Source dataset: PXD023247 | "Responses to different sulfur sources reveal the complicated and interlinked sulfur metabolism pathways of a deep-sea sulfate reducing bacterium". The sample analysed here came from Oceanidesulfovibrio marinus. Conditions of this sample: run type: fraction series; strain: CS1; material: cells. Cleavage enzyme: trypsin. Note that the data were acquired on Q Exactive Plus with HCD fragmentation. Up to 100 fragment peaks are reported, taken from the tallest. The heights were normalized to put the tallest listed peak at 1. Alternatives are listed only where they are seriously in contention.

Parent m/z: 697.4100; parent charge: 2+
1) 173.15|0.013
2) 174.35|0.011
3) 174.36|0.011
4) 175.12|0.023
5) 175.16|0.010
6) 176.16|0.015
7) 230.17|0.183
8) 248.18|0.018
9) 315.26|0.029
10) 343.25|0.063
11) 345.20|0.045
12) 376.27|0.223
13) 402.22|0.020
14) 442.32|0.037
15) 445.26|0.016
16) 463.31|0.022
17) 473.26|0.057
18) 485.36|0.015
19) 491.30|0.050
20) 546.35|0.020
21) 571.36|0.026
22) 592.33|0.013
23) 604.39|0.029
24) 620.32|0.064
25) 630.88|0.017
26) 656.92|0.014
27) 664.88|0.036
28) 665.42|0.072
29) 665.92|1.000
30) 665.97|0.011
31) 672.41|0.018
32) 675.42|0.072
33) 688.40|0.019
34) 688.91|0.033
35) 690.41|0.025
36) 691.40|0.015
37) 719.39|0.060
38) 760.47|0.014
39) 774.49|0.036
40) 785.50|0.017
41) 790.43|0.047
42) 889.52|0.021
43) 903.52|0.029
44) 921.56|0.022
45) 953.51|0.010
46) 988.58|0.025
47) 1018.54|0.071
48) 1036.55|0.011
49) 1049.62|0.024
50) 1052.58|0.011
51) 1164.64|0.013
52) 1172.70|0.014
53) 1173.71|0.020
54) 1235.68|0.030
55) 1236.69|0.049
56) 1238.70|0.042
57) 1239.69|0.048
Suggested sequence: [TMT6plex]-DGAFVAIDK[TMT6plex] (0.99)
Modifications: a TMT 6/10/11-plex tag on the N-terminus and a TMT 6/10/11-plex tag on K9
Calculated monoisotopic mass: 1392.8019 Da
Precursor error: +2.6 ppm
Cleavages seen: 8 of 8
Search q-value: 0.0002
Source protein: CRISPR-associated endonuclease Cas1 (cas1e, A0ABX6NCQ3)
Position in protein: 28-36
Taxon: Oceanidesulfovibrio marinus
Observed mass: 1392.805 Da
Order taken from the database: none
Matched peaks: y1 376.27, y2 491.30, y3 604.39, y4 675.42, y5 774.49, y6 921.56, y8 1049.62, b1 345.20, b2 402.22, b3 473.26, b4 620.32, b5 719.39, b6 790.43, b7 903.52, b8 1018.54, a3 445.26, a4 592.33, a5 691.40, precursor-H2O++ 688.40, cleaved tag 230.17